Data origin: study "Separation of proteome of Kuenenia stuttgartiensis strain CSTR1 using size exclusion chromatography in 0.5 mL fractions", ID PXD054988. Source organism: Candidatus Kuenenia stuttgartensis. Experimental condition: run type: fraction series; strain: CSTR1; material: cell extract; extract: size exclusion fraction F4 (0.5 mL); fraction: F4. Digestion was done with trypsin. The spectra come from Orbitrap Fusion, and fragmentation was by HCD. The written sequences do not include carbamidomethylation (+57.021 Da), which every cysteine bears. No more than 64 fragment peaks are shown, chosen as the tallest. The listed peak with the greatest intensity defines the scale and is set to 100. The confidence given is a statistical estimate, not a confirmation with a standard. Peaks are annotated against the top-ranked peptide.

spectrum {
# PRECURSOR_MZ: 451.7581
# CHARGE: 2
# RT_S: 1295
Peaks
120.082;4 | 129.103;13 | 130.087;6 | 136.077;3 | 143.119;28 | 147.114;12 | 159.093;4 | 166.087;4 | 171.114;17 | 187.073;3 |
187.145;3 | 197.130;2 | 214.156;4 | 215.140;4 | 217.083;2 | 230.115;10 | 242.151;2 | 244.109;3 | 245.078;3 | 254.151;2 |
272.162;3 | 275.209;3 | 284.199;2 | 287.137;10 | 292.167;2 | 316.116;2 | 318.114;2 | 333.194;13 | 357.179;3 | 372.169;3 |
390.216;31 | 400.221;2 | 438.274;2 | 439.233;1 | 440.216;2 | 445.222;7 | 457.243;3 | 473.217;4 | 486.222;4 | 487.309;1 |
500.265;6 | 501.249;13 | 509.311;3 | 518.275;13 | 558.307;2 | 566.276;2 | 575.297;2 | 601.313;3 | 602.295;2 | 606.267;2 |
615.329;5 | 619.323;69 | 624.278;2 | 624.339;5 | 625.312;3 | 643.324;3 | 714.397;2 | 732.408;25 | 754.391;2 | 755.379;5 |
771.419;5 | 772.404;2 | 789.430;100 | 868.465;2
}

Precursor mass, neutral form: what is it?
It is 901.502 Da, since (m/z − 1.00728) × 2 gives that value.

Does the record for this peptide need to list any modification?
No modifications to list.

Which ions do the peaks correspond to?
y1-H2O+ at 129.103, y1-NH3+ at 130.087, a2+ at 143.119, y1+ at 147.114, Imm-W at 159.093, b2+ at 171.114, internal IT-CO at 187.145, internal IT-H2O at 197.130, internal IT at 215.140, internal TQ at 230.115, internal GW at 244.109, internal GIT-H2O at 254.151, internal GIT at 272.162, b3+ at 284.199, internal TQG at 287.137, y2+ at 333.194, internal QGW at 372.169, y3+ at 390.216, internal GITQ at 400.221, internal TQGW at 473.217, y4-H2O+ at 500.265, y4-NH3+ at 501.249, y4+ at 518.275, y5-H2O+ at 601.313, y5-NH3+ at 602.295, y5+ at 619.323, y6-H2O+ at 714.397, y6+ at 732.408, y7-H2O+ at 771.419, y7-NH3+ at 772.404, y7+ at 789.430

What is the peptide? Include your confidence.
LGITQGWK
Reliability: very strong, 99%

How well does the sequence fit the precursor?
Computed m/z 451.7584, giving -0.6 ppm error.

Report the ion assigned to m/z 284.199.
m/z 284.199 is assigned as b3+, that is, the first 3 residues (LGI), charge 1+.